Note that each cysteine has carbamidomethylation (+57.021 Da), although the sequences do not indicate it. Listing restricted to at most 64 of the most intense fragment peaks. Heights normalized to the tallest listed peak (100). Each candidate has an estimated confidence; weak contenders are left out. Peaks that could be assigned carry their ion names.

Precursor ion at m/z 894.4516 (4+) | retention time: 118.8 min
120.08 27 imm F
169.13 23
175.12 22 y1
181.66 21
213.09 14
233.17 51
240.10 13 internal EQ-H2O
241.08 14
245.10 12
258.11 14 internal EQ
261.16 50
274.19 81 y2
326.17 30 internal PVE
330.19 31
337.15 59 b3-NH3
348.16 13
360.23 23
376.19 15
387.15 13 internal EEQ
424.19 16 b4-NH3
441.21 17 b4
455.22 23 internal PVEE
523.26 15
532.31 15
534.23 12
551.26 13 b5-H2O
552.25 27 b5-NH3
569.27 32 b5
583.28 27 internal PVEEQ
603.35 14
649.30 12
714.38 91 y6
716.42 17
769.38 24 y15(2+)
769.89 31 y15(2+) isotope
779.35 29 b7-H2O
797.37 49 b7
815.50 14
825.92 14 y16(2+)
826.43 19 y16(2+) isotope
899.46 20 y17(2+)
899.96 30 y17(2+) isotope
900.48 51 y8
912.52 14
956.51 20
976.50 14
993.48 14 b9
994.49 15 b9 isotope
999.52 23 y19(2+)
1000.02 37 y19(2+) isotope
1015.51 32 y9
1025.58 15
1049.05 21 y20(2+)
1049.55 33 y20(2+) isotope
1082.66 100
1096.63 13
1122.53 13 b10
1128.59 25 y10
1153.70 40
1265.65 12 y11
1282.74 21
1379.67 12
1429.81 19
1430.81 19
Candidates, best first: {"QPQSQPMPVEEQVVSIFLGTGGHLDSVPVEDVR": 0.99}
PTMs: none
Elemental formula: C156H248N42O52S
Calculated monoisotopic mass: 3573.7773 Da
Mass error: -0.0 ppm
Matched intensity: 60%
Bonds covered: 17 of 32
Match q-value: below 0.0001
Precursor neutral mass: 3573.777 Da
Order not fixed by the main ion series: Q1-S4, P6-M7, P8-V9, E11-V13, S15-I16, G19-G22, S26-V27, P28-D31
Further peaks fit a co-eluting peptide: FIVFEAPAVVLATGGIGK, charge 2, m/z 895.02; its peaks: b2 261.16, b3 360.23, y6 532.31, y7 603.35, y9 815.50, y12 1082.66, y13 1153.70, y14 1282.74, y15 1429.81

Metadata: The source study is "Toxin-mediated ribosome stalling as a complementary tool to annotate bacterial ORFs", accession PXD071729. Sample: Mycobacterium tuberculosis H37Rv. The enzyme used for digestion was trypsin. MS used: Orbitrap Eclipse.